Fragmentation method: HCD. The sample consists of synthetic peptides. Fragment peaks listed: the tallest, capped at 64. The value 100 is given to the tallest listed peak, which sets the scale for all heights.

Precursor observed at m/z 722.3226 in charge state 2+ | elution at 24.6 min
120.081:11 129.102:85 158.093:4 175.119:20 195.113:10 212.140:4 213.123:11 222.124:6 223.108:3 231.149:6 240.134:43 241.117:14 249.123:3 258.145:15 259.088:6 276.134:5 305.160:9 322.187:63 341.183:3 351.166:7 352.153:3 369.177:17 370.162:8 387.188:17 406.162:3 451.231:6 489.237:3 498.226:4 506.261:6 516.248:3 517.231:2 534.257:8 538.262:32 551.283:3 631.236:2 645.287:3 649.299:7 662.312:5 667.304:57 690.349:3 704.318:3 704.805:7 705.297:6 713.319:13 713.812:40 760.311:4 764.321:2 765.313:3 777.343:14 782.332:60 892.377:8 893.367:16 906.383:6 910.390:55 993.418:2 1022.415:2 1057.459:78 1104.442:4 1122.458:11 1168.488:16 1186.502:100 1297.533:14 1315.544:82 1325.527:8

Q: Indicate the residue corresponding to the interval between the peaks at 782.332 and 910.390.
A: Gap of 128.058 observed, consistent with residue mass 128.059 for glutamine (Q).

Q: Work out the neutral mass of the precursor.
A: 1442.631 Da; that is (m/z − 1.00728) times 2.

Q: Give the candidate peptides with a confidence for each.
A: KEEFQDESEFR
P(correct): 99%

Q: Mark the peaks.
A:
mz,ion
175.119,y1
322.187,y2
451.231,y3
538.262,y4
667.304,y5
782.332,y6
910.390,y7
1057.459,y8
1186.502,y9
1315.544,y10
258.145,b2
387.188,b3
534.257,b4
662.312,b5
777.343,b6
906.383,b7
993.418,b8
1122.458,b9
158.093,y1-NH3
305.160,y2-NH3
649.299,y5-H2O
764.321,y6-H2O
892.377,y7-H2O
893.367,y7-NH3
1168.488,y9-H2O
1297.533,y10-H2O
240.134,b2-H2O
241.117,b2-NH3
369.177,b3-H2O
370.162,b3-NH3
516.248,b4-H2O
517.231,b4-NH3
645.287,b5-NH3
760.311,b6-NH3
1104.442,b9-H2O
506.261,a4
713.319,p-H2O²⁺
713.812,p-NH3²⁺
276.134,int(FQ)
406.162,int(EEF)
120.081,imm. F

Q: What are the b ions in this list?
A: b2, b3, b4, b5, b6, b7, b8 and b9.